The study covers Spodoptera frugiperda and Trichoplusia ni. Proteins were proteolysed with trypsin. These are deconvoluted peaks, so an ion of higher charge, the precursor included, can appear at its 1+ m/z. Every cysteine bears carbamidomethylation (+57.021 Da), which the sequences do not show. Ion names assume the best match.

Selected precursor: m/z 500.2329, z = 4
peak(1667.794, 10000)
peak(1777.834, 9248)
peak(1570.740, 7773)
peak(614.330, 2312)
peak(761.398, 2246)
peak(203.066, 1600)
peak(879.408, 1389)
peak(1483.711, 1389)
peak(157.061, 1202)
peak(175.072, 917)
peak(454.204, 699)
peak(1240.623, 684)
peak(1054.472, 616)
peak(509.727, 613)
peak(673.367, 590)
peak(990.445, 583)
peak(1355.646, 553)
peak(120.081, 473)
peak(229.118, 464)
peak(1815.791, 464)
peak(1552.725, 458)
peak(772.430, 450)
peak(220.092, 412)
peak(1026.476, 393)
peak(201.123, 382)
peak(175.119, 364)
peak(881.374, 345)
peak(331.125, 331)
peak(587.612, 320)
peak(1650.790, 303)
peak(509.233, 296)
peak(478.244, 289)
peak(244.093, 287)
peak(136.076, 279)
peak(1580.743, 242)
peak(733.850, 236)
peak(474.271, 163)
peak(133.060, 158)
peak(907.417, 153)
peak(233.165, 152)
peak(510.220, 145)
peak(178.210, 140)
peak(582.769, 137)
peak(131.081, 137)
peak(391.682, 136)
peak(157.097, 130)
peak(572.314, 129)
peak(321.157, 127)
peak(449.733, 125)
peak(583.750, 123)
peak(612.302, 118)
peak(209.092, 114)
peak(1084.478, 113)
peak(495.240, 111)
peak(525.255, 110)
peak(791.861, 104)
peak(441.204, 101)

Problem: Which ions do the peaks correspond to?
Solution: 175.119 -> y(1) +R | 614.330 -> y(4) +IYY | 761.398 -> y(5) +F | 449.733 -> y(6) 2+ +H | 478.244 -> y(7) 2+ +G | 1240.623 -> y(9) +RE | 1355.646 -> y(10) +D | 1483.711 -> y(11) +Q | 495.240 -> y(11) 3+ | 1570.740 -> y(12) +S | 1667.794 -> y(13) +P | 203.066 -> b(2) +SD | 331.125 -> b(3) +Q | 321.157 -> y(2)-NH3 | 612.302 -> y(9)-NH3 2+ | 733.850 -> y(11)-NH3 2+ | 1552.725 -> y(12)-H2O | 1777.834 -> y(14)-H2O | 175.072 -> a(2) | 244.093 -> DQ internal | 120.081 -> imm(F) | 136.076 -> imm(Y)

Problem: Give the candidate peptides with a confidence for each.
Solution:
#1 SDQPSQDREGHFIYYR | 0.99

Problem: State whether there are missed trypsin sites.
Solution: The number of missed sites is 1: after R8.

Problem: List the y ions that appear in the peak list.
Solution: y1, y4, y5, y6, y7, y9, y10, y11, y12 and y13.

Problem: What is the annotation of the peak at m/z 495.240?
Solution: m/z 495.240 is y(11) 3+: the last 11 residues (QDREGHFIYYR), charge 3+.

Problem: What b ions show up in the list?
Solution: b2 and b3.